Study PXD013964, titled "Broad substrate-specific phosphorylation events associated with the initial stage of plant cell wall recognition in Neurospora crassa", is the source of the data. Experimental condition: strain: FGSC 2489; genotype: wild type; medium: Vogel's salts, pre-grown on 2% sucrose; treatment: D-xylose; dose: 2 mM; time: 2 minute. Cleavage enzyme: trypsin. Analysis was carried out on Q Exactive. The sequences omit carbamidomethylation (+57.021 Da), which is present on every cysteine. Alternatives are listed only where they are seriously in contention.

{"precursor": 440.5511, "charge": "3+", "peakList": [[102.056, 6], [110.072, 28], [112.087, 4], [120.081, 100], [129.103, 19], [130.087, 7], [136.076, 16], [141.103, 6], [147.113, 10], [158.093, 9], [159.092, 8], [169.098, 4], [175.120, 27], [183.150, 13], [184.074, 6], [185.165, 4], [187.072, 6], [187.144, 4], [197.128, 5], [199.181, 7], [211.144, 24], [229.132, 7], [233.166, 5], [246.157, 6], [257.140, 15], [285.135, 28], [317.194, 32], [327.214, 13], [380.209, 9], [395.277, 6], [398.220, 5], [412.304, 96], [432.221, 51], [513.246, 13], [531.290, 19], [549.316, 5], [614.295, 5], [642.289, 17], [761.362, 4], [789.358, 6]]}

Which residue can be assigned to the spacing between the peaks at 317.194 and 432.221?
Here the gap is 115.027, a match for aspartate (D) with its residue mass of 115.027.

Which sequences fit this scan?
HFIDEFVDAAR (99%)

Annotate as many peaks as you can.
120.081: F immonium
432.221: y4
317.194: y3
110.072: H immonium
285.135: b2
175.120: y1
531.290: y5
642.289: b5
257.140: a2
513.246: b4
380.209: b3-H2O
158.093: y1-NH3
229.132: y2-NH3
187.072: int DA
789.358: b6
246.157: y2
102.056: E immonium
614.295: a5
398.220: b3
112.087: R-NH3 immonium
761.362: a6

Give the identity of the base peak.
What appears at m/z 120.081 is F immonium, namely the immonium ion of phenylalanine.

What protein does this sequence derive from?
Phosphatidylethanolamine N-methyltransferase (chol-1, Q7SAJ6), residues 640 to 650.